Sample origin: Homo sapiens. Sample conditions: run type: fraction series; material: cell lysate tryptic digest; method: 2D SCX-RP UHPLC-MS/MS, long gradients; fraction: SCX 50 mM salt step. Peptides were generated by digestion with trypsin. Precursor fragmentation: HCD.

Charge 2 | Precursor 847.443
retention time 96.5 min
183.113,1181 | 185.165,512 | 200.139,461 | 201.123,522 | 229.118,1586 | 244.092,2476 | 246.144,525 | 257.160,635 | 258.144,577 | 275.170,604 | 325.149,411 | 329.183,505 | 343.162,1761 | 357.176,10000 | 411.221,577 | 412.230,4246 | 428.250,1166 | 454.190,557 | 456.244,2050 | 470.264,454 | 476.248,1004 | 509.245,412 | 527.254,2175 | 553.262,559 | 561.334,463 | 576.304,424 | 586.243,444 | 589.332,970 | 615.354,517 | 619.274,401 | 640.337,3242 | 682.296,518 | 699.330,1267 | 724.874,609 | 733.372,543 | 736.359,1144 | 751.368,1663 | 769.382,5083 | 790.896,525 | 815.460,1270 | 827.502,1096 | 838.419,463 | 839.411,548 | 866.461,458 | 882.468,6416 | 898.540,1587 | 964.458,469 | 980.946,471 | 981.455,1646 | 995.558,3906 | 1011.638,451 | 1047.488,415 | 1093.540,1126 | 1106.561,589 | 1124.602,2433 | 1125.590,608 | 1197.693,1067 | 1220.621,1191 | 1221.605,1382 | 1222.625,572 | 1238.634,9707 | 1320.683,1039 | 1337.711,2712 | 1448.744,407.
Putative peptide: IDQVNQ[Deamidated]LLELDHQK 0.99
PTMs: deamidation on Q6
Formula: C73H120N20O26
Theoretical neutral mass: 1692.8683 Da
Explained intensity: 75%
From protein: COP9 signalosome complex subunit 2 (COPS2, P61201)
Species: Homo sapiens
Fragment matches:
| m/z | ion |
|---|---|
| 201.123 | a2 |
| 229.118 | b2 |
| 244.092 | internal-DQ |
| 257.160 | y2-H2O |
| 258.144 | y2-NH3 |
| 275.170 | y2 |
| 329.183 | a3 |
| 343.162 | internal-DQV |
| 357.176 | b3 |
| 412.230 | y3 |
| 428.250 | a4 |
| 456.244 | b4 |
| 509.245 | y4-H2O |
| 527.254 | y4 |
| 553.262 | b5-NH3 |
| 640.337 | y5 |
| 682.296 | b6-NH3 |
| 699.330 | b6 |
| 724.874 | y12-NH3++ |
| 751.368 | y6-H2O |
| 769.382 | y6 |
| 790.896 | y13++ |
| 882.468 | y7 |
| 995.558 | y8 |
| 1124.602 | y9 |
| 1220.621 | y10-H2O |
| 1221.605 | y10-NH3 |
| 1238.634 | y10 |
| 1320.683 | y11-NH3 |
| 1337.711 | y11 |
| 1448.744 | y12-NH3 |